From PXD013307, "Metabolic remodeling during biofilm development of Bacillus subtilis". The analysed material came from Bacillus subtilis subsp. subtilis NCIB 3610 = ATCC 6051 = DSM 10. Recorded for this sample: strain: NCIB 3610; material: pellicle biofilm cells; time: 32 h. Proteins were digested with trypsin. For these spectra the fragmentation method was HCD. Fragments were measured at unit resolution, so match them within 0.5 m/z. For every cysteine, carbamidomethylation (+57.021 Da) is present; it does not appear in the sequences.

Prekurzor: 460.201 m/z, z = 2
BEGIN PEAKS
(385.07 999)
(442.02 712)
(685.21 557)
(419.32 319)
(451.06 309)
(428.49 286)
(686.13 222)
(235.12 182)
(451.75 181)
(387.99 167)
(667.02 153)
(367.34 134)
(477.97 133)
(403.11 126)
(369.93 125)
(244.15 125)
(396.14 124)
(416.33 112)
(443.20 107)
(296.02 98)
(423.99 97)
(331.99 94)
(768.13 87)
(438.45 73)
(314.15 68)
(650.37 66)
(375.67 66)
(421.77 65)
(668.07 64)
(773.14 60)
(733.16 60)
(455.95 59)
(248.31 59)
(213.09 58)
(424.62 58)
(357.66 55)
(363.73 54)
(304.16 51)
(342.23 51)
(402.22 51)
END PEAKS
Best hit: SM(ox)NEGHTK (confidence 0.99)
Elemental formula: C35H58N12O15S; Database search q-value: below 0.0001; Source protein: Aspartate aminotransferase (aspB, P53001); Observed mass: 918.387 Da; Order not shown by the fragments: S1-M2, N3-E4, H6-T7
Assigned peaks: b2 235.12 | b3-NH3 331.99 | y3 385.07 | y4 442.02 | y4 M+1 443.20 | parent-H2O++ 451.06 | b4 477.97 | y6 685.21 | y6 M+1 686.13 | b7 773.14